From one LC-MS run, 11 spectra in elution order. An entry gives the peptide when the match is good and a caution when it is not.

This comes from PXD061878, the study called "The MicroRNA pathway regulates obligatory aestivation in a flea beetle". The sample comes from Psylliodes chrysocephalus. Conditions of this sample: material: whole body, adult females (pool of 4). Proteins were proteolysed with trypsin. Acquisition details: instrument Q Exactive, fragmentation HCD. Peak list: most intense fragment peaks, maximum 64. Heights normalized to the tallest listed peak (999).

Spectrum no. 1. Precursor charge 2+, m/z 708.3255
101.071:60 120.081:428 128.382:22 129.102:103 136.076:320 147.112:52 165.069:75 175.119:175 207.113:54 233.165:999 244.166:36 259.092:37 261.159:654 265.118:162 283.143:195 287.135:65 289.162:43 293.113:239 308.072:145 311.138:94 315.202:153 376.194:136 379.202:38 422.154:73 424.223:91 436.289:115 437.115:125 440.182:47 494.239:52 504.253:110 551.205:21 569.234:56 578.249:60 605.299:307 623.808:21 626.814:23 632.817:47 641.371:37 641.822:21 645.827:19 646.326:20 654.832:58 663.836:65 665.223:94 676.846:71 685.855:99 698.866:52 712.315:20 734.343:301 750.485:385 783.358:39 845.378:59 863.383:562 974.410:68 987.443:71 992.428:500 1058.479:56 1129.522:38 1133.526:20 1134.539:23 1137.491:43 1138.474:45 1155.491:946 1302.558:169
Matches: no peptide assigned
Measured neutral mass: 1414.636 Da

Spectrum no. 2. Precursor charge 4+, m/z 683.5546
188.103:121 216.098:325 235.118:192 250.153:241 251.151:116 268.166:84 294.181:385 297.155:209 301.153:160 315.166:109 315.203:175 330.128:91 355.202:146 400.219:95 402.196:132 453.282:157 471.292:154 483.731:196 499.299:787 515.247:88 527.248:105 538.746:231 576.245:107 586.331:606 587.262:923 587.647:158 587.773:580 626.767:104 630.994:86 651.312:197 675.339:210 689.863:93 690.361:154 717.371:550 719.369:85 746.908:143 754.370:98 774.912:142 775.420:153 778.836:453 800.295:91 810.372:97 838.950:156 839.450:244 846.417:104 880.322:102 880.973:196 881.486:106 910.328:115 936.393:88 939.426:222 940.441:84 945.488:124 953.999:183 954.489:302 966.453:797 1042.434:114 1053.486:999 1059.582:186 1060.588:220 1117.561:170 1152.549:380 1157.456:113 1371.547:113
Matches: {"GKDVDLETC(+57.02)GTHQDPHEQIC(+57.02)DFK as its M+2 isotope": "good"}
Matched intensity: 13%; Protein's organism: Psylliodes chrysocephalus; Measured neutral mass: 2730.189 Da (M+2 peak)
Fragment assignments: 778.84 b14++; 294.18 y2; 538.75 y8++; 939.43 y7; 301.15 b3; 1042.43 y17-H2O++; 400.22 b4; 515.25 b5; 936.39 y15++

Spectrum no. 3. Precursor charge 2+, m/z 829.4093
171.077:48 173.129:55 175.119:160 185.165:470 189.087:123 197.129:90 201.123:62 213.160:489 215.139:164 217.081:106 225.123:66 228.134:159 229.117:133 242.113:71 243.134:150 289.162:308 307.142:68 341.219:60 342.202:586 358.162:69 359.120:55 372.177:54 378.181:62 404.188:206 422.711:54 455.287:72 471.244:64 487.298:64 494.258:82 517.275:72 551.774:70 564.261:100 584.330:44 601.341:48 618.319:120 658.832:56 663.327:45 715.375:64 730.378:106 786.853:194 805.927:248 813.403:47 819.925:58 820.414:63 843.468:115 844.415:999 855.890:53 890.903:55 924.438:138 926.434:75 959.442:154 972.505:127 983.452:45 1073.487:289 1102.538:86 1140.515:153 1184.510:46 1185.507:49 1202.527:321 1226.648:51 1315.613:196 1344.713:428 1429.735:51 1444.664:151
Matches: {"IVEIENDPETIDNR as its M+1 isotope": "firm"}
Matched intensity: 63%; Protein's organism: Psylliodes chrysocephalus; Measured neutral mass: 1656.804 Da (M+1 peak)
Fragment assignments: 844.42 y7; 342.20 b3; 213.16 b2; 185.17 a2; 1202.53 y10; 289.16 y2; 1073.49 y9; 404.19 y3; 1315.61 y11; 215.14 internal-TI; 175.12 y1; 959.44 y8; 1444.66 y12; 243.13 internal-EI; 229.12 internal-VE; 618.32 y5; 197.13 internal-TI-H2O; 517.28 y4; 455.29 b4; 225.12 internal-EI-H2O; 471.24 internal-VEIE; 201.12 internal-VE-CO; 359.12 internal-END; 372.18 internal-EIE; 422.71 y7++; 1185.51 y10-NH3; 813.40 b7; 1184.51 y10-H2O; 584.33 b5

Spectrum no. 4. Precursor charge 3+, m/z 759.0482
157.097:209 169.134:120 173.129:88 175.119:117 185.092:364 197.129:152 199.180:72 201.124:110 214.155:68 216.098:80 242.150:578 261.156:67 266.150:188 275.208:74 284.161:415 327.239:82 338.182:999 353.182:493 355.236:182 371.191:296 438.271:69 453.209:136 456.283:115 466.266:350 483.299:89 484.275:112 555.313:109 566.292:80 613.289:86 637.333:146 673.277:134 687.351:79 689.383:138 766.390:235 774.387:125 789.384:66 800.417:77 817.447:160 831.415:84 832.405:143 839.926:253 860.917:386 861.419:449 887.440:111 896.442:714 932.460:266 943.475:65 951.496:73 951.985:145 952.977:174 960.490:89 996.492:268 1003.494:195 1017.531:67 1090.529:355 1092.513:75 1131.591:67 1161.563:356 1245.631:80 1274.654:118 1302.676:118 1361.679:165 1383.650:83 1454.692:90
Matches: unknown
Measured neutral mass: 2274.123 Da

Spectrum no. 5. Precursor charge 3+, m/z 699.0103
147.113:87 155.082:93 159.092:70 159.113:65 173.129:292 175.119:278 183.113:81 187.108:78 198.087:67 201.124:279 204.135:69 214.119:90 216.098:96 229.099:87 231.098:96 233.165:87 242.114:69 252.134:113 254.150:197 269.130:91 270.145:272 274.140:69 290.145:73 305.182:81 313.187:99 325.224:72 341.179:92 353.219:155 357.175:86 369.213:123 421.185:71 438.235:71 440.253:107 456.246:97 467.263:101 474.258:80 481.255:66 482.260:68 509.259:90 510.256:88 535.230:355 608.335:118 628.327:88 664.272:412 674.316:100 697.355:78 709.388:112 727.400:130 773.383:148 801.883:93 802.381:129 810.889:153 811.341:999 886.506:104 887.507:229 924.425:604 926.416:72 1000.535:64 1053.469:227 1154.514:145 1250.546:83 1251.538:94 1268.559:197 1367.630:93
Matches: {"VTSVSPGVVNTEIFENMDR as its M+1 isotope": "firm"}
Matched intensity: 75%; Protein's organism: Psylliodes chrysocephalus; Measured neutral mass: 2094.009 Da (M+1 peak)
Fragment assignments: 811.34 y6; 924.43 y7; 664.27 y5; 535.23 y4; 173.13 a2; 201.12 b2; 175.12 y1; 270.15 b3-H2O; 1053.47 y8; 254.15 internal-PGV; 1268.56 y10; 353.22 internal-PGVV; 810.89 y14++; 1154.51 y9; 727.40 b8; 802.38 y14-NH3++; 369.21 b4-H2O; 709.39 b8-H2O; 467.26 internal-PGVVN; 313.19 internal-VVN; 456.25 b5-H2O; 216.10 internal-NT; 231.10 internal-TE; 1251.54 y10-NH3; 155.08 internal-PG; 1367.63 y11; 801.88 y14-H2O++; 214.12 internal-VN; 628.33 b7; 1250.55 y10-H2O; 183.11 b2-H2O; 474.26 b5; 187.11 internal-SV; 290.15 y2; 421.19 y3; 242.11 internal-SPG; 274.14 internal-SVS; 198.09 internal-NT-H2O; 159.11 internal-SV-CO

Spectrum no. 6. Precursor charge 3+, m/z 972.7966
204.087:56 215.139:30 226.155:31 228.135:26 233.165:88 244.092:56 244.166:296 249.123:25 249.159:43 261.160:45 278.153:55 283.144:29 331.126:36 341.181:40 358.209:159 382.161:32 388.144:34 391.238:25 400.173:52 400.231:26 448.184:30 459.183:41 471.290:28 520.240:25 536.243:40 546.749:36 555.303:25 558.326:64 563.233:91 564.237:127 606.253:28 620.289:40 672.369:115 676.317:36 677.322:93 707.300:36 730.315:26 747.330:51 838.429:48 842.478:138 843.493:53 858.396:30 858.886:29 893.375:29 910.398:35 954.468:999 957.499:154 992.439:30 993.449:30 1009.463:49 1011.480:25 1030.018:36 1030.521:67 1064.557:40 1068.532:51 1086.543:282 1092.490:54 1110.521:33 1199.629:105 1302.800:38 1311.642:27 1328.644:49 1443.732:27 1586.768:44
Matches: {"IFGNEADYVTFAGSNEIEDGLNSLNPK as its M+2 isotope": "firm"}
Matched intensity: 47%; Protein's organism: Psylliodes chrysocephalus; Measured neutral mass: 2915.368 Da (M+2 peak)
Fragment assignments: 244.17 y2; 1086.54 y10; 358.21 y3; 957.50 y9; 842.48 y8; 672.37 y6; 1199.63 y11; 233.17 a2; 558.33 y5; 244.09 internal-NE; 1092.49 b10-H2O; 747.33 b7; 1068.53 y10-H2O; 1009.46 b9; 261.16 b2; 1586.77 y15; 341.18 y3-NH3; 331.13 internal-SNE; 910.40 b8; 388.14 internal-GSNE; 1110.52 b10; 226.16 y2-H2O; 448.18 internal-FGNE; 993.45 b9-NH3 M+1; 992.44 b9-NH3; 893.38 b8-NH3; 471.29 y4; 1311.64 y12-NH3; 228.14 internal-LN; 249.12 internal-TF

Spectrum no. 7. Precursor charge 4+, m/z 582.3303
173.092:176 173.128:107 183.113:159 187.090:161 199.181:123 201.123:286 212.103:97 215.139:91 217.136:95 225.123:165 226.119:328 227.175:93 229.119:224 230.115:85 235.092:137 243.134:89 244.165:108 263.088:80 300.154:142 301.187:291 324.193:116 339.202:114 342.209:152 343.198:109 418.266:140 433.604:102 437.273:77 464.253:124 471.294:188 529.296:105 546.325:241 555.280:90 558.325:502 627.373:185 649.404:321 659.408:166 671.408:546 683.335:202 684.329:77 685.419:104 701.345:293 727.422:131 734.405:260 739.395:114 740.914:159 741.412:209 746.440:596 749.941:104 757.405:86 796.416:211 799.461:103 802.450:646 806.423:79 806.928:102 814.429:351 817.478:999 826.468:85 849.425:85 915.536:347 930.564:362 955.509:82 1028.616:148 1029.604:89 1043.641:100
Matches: {"EVIISGGTINSPQILMLSGIGPK as its M+2 isotope": "firm"}
Matched intensity: 33%; Protein's organism: Psylliodes chrysocephalus; Measured neutral mass: 2325.292 Da (M+2 peak)
Fragment assignments: 802.45 y8; 671.41 y7; 558.33 y6; 915.54 y9; 301.19 y3; 201.12 a2; 229.12 b2; 471.29 y5; 627.37 y12++; 1028.62 y10; 324.19 b3-H2O; 339.20 internal-PQI; 739.40 b8-H2O; 244.17 y2; 757.41 b8; 826.47 y16-NH3++; 437.27 b4-H2O

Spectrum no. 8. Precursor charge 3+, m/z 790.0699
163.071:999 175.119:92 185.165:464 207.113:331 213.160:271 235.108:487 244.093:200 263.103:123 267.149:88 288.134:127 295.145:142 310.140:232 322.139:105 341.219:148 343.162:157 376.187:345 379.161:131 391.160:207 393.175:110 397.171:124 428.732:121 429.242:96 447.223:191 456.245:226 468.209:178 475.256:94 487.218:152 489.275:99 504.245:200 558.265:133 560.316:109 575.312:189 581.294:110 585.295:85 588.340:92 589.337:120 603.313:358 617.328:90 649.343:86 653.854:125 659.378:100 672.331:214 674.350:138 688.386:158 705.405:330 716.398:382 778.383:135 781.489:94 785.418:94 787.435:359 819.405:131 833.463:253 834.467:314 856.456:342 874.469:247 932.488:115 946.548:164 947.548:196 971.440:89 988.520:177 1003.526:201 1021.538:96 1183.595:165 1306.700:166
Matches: {"FFIPSSELAGDVDPIEAFQQR as its M+2 isotope": "fair"}
Measured neutral mass: 2367.188 Da (M+2 peak)
Fragment assignments: 988.52 y8; 295.15 b2; 778.38 y6; 175.12 y1; 267.15 a2; 649.34 y5

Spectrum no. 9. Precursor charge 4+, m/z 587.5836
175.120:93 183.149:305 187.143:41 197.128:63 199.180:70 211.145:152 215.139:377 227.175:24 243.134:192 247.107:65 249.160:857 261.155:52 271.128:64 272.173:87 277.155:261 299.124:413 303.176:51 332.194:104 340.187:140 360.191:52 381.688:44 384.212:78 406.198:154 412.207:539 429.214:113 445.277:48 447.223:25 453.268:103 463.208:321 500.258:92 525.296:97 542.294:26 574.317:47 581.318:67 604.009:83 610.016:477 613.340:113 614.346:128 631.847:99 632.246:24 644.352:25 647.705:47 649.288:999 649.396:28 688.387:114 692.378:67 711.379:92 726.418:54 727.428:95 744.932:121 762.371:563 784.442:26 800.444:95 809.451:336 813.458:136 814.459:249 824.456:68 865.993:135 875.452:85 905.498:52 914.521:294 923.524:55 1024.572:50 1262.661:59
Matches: {"YIELPIELITHTVLHELANK as its M+1 isotope": "firm"}
Matched intensity: 39%; Protein's organism: Psylliodes chrysocephalus; Measured neutral mass: 2346.305 Da (M+1 peak)
Fragment assignments: 249.16 a2; 610.02 y16+++; 809.45 y14++; 914.52 y16++; 277.16 b2; 406.20 b3; 340.19 internal-ELP; 865.99 y15++; 744.93 y13++; 688.39 y12++; 332.19 y3; 453.27 y8-H2O++; 631.85 y11++; 800.44 y14-H2O++; 711.38 y6; 824.46 y7; 581.32 y10++; 1262.66 y11; 923.52 y8; 261.16 y2; 905.50 y16-H2O++; 1024.57 y9; 445.28 y4; 574.32 y5; 647.71 y17+++

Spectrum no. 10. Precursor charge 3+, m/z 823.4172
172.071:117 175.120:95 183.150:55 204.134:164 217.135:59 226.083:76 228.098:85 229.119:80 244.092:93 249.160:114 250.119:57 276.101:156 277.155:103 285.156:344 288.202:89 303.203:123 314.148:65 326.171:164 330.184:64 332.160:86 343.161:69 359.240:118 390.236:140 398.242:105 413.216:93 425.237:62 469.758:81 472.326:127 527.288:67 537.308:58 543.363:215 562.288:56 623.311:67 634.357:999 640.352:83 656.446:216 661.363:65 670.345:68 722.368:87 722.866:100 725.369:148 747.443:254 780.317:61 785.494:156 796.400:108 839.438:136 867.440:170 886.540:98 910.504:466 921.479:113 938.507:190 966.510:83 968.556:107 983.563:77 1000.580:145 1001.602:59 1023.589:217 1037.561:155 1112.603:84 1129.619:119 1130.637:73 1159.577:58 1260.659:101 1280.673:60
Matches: {"GSTPLDVSYSSLMENTELALALR as its M+1 isotope": "firm"}
Matched intensity: 25%; Protein's organism: Psylliodes chrysocephalus; Measured neutral mass: 2467.230 Da (M+1 peak)
Fragment assignments: 656.45 y6; 543.36 y5; 326.17 internal-PLD; 785.49 y7; 1000.58 y9; 472.33 y4; 1129.62 y10; 359.24 y3; 1260.66 y11; 886.54 y8; 175.12 y1; 288.20 y2; 228.10 b3-H2O; 1112.60 y10-NH3; 983.56 y9-NH3; 343.16 b4; 670.35 b7; 425.24 internal-PLDV

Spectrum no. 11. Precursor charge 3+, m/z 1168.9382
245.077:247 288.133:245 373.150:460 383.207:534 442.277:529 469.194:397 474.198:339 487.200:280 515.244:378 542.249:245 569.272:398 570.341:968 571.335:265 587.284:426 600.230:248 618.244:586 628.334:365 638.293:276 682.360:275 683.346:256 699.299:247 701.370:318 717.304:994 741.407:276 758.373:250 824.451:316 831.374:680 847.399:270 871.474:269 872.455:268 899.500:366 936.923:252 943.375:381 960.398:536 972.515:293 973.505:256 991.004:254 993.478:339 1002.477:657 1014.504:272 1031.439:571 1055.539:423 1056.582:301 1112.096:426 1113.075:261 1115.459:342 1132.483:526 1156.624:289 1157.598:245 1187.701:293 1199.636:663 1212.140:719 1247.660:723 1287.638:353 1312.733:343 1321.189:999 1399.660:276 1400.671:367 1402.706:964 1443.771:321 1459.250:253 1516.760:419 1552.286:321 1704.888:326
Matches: {"LTWADLYFASLLEYLNFMLGKDLTDGAPGLR as its M+1 isotope": "firm"}
Matched intensity: 46%; Protein's organism: Psylliodes chrysocephalus; Measured neutral mass: 3503.793 Da (M+1 peak)
Fragment assignments: 1321.19 y24++; 570.34 y6; 1402.71 y25++; 1247.66 y23++; 1212.14 y22++; 1199.64 y12; 383.21 b3-H2O; 442.28 y4; 373.15 internal-WAD; 1112.10 y20++; 587.28 b5; 1055.54 y19++; 1516.76 y27++; 569.27 b5-H2O; 899.50 y9; 1312.73 y13; 474.20 internal-TWAD; 1704.89 y16; 1443.77 y14; 1552.29 y28++; 682.36 b6-H2O; 1014.50 y10; 991.00 y18++; 1459.25 y26++; 288.13 internal-TW